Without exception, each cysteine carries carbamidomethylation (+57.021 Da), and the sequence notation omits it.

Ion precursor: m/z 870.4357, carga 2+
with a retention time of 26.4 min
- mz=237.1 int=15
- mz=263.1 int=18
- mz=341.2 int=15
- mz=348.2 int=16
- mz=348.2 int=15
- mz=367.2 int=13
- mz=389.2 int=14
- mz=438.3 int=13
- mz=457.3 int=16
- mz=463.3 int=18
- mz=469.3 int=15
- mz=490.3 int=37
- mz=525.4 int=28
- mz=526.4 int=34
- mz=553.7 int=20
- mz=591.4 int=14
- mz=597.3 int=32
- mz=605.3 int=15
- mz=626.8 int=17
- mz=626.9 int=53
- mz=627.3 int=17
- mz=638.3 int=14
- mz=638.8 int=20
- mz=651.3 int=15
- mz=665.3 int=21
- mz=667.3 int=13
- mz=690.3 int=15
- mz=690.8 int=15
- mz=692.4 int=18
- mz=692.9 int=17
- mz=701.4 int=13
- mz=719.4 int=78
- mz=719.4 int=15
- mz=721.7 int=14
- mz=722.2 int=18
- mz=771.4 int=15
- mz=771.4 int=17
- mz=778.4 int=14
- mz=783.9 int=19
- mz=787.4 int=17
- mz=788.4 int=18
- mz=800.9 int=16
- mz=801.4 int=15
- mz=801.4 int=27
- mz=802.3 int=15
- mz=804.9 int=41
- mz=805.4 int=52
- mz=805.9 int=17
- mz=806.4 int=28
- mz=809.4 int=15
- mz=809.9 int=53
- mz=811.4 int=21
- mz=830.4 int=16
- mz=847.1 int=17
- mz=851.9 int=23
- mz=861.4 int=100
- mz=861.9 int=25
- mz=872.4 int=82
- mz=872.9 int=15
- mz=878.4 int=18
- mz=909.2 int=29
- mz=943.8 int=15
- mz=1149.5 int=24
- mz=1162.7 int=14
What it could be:
1. SLFDKDGDGTITTKEL, probability 0.98
Calculated monoisotopic mass: 1738.8625 Da | Error: -3.3 ppm | Explained intensity: 22% | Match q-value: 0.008 | Taxon: Homo sapiens
Annotation: 348.2 (b3), 389.2 (y3), 463.3 (b4), 490.3 (y4), 591.4 (y5 or b5), 804.9 (b15(2+)), 805.4 (y7), 861.4 (parent-H2O(2+)), 878.4 (b8), 1149.5 (y11 or b11)

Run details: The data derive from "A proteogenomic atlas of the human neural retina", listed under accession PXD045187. The biological source of the sample is Homo sapiens. Proteogenomic atlas of the healthy human neural retina, combining long-read RNA sequencing, whole-genome sequencing and shotgun proteomics to find novel transcript and protein isoforms. Neural retina from three donors without visual impairment was digested with several proteases to maximise coverage and searched against a custom database of predicted novel open reading frames. Sample details: material: neural retina; clinical group: healthy (no visual impairment). The proteins underwent chymotrypsin digestion. Run on timsTOF Pro 2. Fragment tolerance: 0.5 m/z.